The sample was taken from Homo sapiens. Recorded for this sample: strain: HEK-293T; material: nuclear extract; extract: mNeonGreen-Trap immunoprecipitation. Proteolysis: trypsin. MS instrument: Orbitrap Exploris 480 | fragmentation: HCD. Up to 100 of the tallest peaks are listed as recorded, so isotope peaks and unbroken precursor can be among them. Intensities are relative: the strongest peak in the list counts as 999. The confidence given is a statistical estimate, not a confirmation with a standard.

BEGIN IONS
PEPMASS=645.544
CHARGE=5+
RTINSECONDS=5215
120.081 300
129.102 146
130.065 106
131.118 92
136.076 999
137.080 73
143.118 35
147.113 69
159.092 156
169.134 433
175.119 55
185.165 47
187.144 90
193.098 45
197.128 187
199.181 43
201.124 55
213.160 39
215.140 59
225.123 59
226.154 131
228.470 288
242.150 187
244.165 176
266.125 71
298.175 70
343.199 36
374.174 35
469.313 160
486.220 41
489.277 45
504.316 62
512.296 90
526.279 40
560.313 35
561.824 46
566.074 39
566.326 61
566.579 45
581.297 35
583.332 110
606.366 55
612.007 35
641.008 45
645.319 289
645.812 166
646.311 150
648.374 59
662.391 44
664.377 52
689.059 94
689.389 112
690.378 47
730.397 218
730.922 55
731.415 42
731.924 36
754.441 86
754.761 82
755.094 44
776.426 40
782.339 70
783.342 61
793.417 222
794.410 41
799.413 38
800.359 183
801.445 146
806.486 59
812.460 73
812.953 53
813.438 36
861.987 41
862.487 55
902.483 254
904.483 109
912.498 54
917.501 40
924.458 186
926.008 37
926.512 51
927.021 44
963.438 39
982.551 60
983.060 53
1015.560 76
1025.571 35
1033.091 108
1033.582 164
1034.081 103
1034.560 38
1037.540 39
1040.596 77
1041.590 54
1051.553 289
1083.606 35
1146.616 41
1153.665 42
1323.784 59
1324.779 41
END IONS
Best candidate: QDLEAWGYPVTLQVYHGLLSFTVHPKPK, probability 95%
PTMs: none
Intensity explained: 41%
Bond coverage: 17 of 27
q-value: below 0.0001
Precursor neutral mass: 3222.684 Da
Peak identities: 136.076: Y immonium, 120.081: F immonium, 800.359: b7, 244.165: y2, 469.313: y4, 159.092: W immonium, 129.102: y1-H2O, 226.154: y2-H2O, 689.389: y18(3+) isotope, 1033.091: y18(2+), 689.059: y18(3+), 754.441: y20(3+), 1040.596: y9, 812.460: y14(2+), 137.080: Y immonium isotope, 782.339: b7-H2O, 298.175: int. PVT, 147.113: y1, 783.342: b7-H2O isotope, 982.551: y17(2+), 1323.784: y12, 806.486: y7, 730.922: y13(2+), 606.366: y5, 862.487: y15(2+) isotope, 1041.590: y9 isotope, 983.060: y17(2+) isotope, 926.512: y16(2+) isotope, 662.391: y12(2+), 927.021: y16(2+) 2nd isotope, 1153.665: y10, 486.220: b4, 1324.779: y12 isotope, 861.987: y15(2+), 917.501: y16-NH3(2+), 963.438: b8, 926.008: y16(2+), 343.199: int. TLQ